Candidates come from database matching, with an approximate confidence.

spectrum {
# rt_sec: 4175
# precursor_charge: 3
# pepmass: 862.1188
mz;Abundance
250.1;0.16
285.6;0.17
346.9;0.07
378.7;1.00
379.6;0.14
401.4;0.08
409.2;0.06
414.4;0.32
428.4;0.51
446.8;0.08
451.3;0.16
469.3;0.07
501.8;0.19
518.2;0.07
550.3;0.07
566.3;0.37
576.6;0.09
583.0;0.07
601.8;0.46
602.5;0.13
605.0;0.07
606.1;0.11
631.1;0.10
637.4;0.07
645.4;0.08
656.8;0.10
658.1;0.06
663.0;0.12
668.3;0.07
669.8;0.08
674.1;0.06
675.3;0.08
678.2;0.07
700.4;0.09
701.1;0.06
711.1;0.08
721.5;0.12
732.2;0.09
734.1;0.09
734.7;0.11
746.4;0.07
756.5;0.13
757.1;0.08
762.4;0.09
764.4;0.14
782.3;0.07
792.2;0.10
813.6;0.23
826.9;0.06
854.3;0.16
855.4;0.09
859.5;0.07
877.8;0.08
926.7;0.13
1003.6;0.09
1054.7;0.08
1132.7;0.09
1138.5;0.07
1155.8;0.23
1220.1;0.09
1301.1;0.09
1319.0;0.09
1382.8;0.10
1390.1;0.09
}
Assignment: [+304.2071]-GHAADVFEAYTQLLTEM[+15.9949]VLR - 99%
Elemental formula: C109[13C]7H183N27[15N]2O35S
Precursor error: +0.7 ppm
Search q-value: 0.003
Protein match: E3 ubiquitin-protein ligase UBR4 (Ubr4, A2AN08)
Precursor neutral mass: 2583.335 Da
Residues whose order the peaks leave open: G1-H2, A4-D5, Y10-T11, Q12-L13, T15-R20
Marked peaks: 250.1: b2++ | 285.6: b3++ | 378.7: b5++ | 428.4: b6++ | 501.8: b7++ | 566.3: b8++ | 601.8: b9++ | 645.4: y5-H2O | 734.1: b11++ | 746.4: y6-H2O | 756.5: b5 | 764.4: y6 | 792.2: y13++ | 854.3: b13++ | 859.5: y7-H2O | 1382.8: y11

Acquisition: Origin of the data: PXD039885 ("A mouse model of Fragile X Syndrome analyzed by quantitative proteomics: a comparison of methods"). The origin of the sample is Mus musculus. Conditions of this sample: material: cerebellum; tmt mix: wild type and Fmr1 knockout. Proteins were digested with trypsin. Fragment spectra were generated by HCD and measured on Orbitrap Eclipse. MS2 resolution: low (0.5 m/z tolerance).